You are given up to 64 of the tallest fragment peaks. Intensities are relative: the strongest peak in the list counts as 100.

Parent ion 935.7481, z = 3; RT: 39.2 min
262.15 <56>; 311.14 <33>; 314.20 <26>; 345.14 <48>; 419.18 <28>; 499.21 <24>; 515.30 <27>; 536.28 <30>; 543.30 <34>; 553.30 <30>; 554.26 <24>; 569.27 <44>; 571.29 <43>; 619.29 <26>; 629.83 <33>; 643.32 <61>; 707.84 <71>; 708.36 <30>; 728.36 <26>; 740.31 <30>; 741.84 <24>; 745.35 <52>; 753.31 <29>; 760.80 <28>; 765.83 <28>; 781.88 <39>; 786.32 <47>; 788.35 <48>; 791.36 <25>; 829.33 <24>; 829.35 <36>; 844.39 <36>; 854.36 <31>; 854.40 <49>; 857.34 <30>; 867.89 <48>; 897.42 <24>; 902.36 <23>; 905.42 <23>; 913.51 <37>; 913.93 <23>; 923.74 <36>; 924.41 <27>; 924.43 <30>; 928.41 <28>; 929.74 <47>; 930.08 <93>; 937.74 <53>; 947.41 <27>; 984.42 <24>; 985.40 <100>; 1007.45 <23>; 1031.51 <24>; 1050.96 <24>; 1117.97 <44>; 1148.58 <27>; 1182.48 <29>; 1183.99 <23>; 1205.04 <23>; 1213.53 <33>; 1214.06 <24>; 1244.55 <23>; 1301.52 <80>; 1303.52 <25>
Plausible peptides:
  GLTEGLHGFHVHEFGDNTAGC[Carbamidomethyl]TSAGPH 0.90
Chemical formula: C120H173N37O40S; Calculated mass: 2804.2361 Da; Precursor error: -4.9 ppm; Bonds covered: 10 of 26; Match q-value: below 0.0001; Species: Homo sapiens; Specificity: one end was not made by the enzyme; Residues the ladder does not order: G1-L6, G8-F9, H10-V11, F14-N17, G20-C21, T22-H27
Assignments: 553.30 b6-18 | 569.27 y6 | 643.32 b12(2+) | 707.84 b13(2+) | 708.36 b7 | 760.80 y15(2+) | 786.32 y8 | 829.33 y16(2+) | 857.34 y9 | 924.43 b17(2+) | 929.74 parent-18(3+) | 930.08 parent-17(3+) | 947.41 y18(2+) | 1031.51 b10-18 | 1117.97 y21(2+) | 1148.58 b11

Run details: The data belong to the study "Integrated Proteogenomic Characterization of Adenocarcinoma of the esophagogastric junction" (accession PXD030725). The sample is from Homo sapiens. Protein cleavage by trypsin. Spectra from autoflex.